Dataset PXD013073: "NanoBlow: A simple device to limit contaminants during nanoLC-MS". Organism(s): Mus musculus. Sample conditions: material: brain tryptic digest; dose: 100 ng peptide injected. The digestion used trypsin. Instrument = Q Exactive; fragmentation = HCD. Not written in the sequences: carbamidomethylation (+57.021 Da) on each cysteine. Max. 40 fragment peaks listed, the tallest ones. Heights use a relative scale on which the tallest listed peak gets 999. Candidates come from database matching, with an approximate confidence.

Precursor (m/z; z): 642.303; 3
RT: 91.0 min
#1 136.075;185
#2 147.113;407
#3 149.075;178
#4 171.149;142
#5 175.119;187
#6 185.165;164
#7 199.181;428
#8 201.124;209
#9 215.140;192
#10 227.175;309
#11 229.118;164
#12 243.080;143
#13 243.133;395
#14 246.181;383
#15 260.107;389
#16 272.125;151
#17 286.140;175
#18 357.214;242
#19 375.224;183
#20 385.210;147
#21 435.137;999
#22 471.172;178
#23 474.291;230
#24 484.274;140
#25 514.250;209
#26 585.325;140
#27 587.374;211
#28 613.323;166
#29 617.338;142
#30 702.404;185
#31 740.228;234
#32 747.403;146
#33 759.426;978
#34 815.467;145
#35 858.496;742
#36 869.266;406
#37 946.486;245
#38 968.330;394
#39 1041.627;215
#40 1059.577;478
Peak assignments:
147.113  y1
246.181  y2
375.224  y3
474.291  y4
587.374  y5
702.404  y6
759.426  y7
858.496  y8
260.107  b2
740.228  b6
869.266  b7
968.330  b8
357.214  y3-H2O
243.080  b2-NH3
201.124  internal-EV-CO
229.118  internal-EV
272.125  internal-VGD
286.140  internal-GDL
385.210  internal-VGDL
Peptide call: MQINAEEVVVGDLVEVK, carrying an iron(III) ion in place of three protons (+52.911 Da) at an undetermined site
How sure: good, 90%